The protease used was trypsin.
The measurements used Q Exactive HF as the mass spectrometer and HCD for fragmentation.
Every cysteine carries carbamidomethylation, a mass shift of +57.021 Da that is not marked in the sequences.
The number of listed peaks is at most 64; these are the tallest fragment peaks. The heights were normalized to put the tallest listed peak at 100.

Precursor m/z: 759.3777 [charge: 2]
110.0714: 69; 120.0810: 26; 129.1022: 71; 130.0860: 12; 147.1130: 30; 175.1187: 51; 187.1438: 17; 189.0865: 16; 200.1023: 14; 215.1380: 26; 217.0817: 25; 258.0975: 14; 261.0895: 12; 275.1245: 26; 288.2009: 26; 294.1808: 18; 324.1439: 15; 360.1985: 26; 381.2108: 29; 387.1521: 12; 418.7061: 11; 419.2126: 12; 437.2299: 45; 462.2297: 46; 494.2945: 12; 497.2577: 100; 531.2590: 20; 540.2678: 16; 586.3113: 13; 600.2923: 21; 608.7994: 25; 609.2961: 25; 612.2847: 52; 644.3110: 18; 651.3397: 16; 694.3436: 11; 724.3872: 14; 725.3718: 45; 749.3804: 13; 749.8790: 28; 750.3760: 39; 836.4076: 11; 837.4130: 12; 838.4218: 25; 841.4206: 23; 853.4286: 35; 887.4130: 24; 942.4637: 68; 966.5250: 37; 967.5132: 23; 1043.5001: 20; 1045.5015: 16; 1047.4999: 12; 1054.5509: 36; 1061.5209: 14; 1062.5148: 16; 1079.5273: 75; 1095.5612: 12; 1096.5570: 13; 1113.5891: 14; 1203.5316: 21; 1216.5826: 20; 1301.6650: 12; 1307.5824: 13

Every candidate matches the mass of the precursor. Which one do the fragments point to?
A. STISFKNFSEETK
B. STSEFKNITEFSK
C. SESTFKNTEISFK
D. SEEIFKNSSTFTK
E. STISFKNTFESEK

Option: C; peptide: SESTFKNTEISFK.

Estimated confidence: 0.99
Identified fragments:
120.0810  Imm-F
129.1022  y(1)-18
130.0860  y(1)-17
147.1130  y(1)
189.0865  a(2)
217.0817  b(2)
294.1808  y(2)
381.2108  y(3)
387.1521  b(4)-18
494.2945  y(4)
651.3397  y(11)^2
724.3872  y(6)
750.3760  parent-18^2
838.4218  y(7)
966.5250  y(8)
1096.5570  y(9)-17
1113.5891  y(9)
1301.6650  y(11)